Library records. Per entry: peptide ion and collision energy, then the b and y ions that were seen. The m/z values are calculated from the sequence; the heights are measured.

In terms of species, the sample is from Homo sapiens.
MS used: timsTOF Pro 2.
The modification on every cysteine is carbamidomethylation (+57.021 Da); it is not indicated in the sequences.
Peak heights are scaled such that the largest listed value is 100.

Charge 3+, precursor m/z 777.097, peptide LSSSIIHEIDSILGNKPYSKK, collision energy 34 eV
375.187	35	b4
432.751	8	y7++
517.803	60	y9++
548.288	47	b10++
574.345	41	y10++
601.356	50	b6
617.861	47	y11++
622.356	28	y5
731.917	43	y13++
733.398	11	b14++
738.414	39	b7
750.451	35	y6
796.438	33	y14++
864.494	23	y7
864.968	100	y15++
867.457	19	b8
921.510	63	y16++
921.515	35	y8
978.052	41	y17++
980.541	17	b9
1021.568	40	y18++
1028.042	25	b19++
1034.599	25	y9
1065.084	35	y19++
1092.089	36	b20++
1095.568	31	b10
1108.600	38	y20++
1147.683	9	y10
1182.600	18	b11
1234.715	38	y11
1295.684	29	b12
1408.768	42	b13

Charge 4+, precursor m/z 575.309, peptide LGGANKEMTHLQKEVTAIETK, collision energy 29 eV
248.160	47	y2
299.171	14	b4
377.203	44	y3
413.214	67	b5
561.324	57	y5
630.364	42	y11++
640.824	38	b12++
662.372	100	y6
698.893	39	y12++
704.872	66	b13++
761.440	24	y7
769.393	24	b14++
801.392	38	b8
814.937	41	y14++
818.927	64	b15++
879.459	6	y15++
890.483	74	y8
902.440	33	b9
943.506	29	y16++
1000.528	59	y17++
1018.578	31	y9
1026.033	62	b19++

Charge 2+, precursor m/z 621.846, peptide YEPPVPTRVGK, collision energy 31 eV
293.113	100	b2
390.166	61	b3
586.287	53	b5
657.404	81	y6
756.473	43	y7
853.525	51	y8
950.578	68	y9

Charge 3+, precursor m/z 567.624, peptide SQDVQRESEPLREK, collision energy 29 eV
636.339	91	y10++
642.393	46	y5
685.873	100	y11++
743.386	90	y12++
771.436	82	y6
843.396	80	b7
1059.470	46	b9